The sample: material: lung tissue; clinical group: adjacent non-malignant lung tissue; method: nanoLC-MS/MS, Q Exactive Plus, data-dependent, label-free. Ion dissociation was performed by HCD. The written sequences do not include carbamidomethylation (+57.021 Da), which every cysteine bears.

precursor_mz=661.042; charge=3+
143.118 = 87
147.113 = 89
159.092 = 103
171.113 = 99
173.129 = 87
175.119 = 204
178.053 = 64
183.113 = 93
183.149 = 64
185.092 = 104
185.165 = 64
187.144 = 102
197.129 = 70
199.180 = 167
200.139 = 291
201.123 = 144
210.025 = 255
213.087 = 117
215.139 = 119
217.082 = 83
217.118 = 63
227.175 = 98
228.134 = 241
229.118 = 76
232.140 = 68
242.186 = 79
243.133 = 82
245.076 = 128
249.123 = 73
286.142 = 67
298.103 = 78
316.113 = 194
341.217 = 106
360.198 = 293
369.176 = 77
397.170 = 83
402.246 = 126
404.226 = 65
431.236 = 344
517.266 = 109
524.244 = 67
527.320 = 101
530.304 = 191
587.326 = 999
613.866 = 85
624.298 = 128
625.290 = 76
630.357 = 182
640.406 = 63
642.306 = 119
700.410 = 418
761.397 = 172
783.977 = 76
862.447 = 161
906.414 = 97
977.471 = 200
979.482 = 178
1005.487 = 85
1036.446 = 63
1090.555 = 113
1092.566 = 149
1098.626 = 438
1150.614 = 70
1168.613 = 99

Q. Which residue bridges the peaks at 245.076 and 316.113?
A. Subtraction gives 71.037, which matches the residue mass of alanine (A) (71.037).

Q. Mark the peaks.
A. 587.326 y7, 1098.626 y12, 700.410 y8, 431.236 y5, 360.198 y4, 200.139 NI-28 internal, 228.134 NI internal, 175.119 y1, 316.113 b3, 530.304 y6, 199.180 IL-28 internal, 624.298 b6-18, 245.076 b2, 642.306 b6, 215.139 TI internal, 341.217 NIL internal, 185.092 PS internal, 187.144 TI-28 internal, 171.113 AV internal, 1168.613 b11, 227.175 IL internal, 143.118 AV-28 internal, 613.866 y13(2+), 217.082 a2, 397.170 b4-18, 242.186 LK internal, 298.103 b3-18, 783.977 y16(2+), 197.129 TI-18 internal, 1150.614 b11-18, 232.140 y2, 286.142 DAV internal

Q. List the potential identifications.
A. EDAVNILKPSTIIGVAGAGR
Probability: 0.99

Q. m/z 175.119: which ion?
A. Peak at m/z 175.119, assigned y1: the last residue (R), charge 1+.

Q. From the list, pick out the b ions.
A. b2, b3, b6 and b11.

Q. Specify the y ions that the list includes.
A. y1, y2, y4, y5, y6, y7, y8, y12, y13 and y16.